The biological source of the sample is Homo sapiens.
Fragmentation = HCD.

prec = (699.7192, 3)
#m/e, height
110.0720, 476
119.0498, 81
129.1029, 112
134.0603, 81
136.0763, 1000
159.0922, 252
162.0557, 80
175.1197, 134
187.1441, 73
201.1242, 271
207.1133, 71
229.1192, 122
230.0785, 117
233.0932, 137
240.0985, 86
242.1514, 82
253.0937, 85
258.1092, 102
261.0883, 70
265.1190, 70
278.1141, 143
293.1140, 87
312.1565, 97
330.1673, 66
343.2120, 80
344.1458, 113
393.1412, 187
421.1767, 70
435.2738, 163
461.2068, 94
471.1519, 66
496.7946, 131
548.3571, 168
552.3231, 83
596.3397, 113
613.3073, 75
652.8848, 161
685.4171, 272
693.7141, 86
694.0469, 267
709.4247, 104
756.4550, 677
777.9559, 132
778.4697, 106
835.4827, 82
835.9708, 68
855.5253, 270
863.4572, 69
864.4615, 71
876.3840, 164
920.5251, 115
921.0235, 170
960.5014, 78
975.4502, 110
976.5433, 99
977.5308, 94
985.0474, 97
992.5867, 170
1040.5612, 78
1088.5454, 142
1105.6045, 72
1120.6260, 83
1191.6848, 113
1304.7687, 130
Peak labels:
175.1197: y1 +R
435.2738: y3 +FI
548.3571: y4 +L
685.4171: y5 +H
343.2120: y5^2
756.4550: y6 +A
855.5253: y7 +V
992.5867: y8 +H
496.7946: y8^2
1191.6848: y10 +AQ
596.3397: y10^2
1304.7687: y11 +L
652.8848: y11^2
709.4247: y12^2 +L
777.9559: y13^2 +H
920.5251: y16^2 +GID
985.0474: y17^2 +E
258.1092: b2 +QE
240.0985: b2-18
1088.5454: b10-17
613.3073: b11-17^2
693.7141: prec-18^3
694.0469: prec-17^3
201.1242: internal-ID-28
229.1192: internal-ID
253.0937: internal-DH
110.0720: immonium H
921.0235: y16^2+i
Leading candidate: QEGIDHLLAQHVAHLFIR (confident, 99%)
Formula: C95H149N29O25
Theoretical neutral mass: 2096.1279 Da
Error: +3.7 ppm
Protein: Glutamate--cysteine ligase catalytic subunit (GCLC, P48506)
Location: 360-377
Organism: Homo sapiens
Order taken from the database: G3-D5, A9-Q10, F16-I17